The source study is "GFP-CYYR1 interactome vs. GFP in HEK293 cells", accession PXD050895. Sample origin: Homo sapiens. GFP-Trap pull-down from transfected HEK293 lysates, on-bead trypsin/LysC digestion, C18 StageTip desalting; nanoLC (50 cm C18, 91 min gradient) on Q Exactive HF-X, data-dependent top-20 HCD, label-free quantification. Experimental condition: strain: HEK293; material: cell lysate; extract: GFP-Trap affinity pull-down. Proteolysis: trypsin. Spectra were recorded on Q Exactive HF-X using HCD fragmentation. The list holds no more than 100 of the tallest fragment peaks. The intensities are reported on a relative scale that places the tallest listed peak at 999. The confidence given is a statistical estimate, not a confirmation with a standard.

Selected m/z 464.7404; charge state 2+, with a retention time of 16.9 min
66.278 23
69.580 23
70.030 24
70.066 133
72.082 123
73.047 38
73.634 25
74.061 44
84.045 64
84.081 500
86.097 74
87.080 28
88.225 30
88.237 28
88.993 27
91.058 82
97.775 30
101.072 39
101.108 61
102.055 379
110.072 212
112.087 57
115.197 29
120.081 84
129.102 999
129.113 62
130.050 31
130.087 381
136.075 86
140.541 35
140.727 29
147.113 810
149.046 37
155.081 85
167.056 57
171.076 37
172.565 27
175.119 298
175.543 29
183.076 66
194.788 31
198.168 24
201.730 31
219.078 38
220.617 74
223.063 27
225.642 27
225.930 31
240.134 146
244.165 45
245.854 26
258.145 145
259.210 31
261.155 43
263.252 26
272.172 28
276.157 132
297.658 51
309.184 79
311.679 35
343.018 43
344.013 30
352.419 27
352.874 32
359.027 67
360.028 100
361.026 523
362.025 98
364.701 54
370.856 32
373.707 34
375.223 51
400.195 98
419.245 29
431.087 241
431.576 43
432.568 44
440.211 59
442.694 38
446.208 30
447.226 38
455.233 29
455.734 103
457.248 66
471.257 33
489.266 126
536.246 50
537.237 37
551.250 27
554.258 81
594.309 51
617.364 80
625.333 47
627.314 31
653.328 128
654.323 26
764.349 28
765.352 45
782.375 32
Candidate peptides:
- (pyro)-QAEKNVEK (prob. 99%)
Modified residues: cyclisation to pyroglutamate on the N-terminus | Molecular formula: C39H65N11O15 | Precursor error: +0.1 ppm | Share of listed intensity explained: 54% | Backbone bonds with an ion: 6 of 7 | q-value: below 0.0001 | Protein: Large ribosomal subunit protein uL13 (RPL13A, P40429) | Protein positions: 180-187 | Organism: Homo sapiens
Fragment matches:
mz,ion
147.113,y1
276.157,y2
375.223,y3
489.266,y4
617.364,y5
309.184,y5++
373.707,y6++
183.076,b2
440.211,b4
554.258,b5
653.328,b6
782.375,b7
129.102,y1-H2O
130.087,y1-NH3
258.145,y2-H2O
471.257,y4-H2O
364.701,y6-H2O++
536.246,b5-H2O
537.237,b5-NH3
764.349,b7-H2O
765.352,b7-NH3
84.045,a1
155.081,a2
625.333,a6
455.734,prec-H2O++
72.082,imm. V
84.081,imm. K-NH3
101.072,imm. Q
101.108,imm. K
102.055,imm. E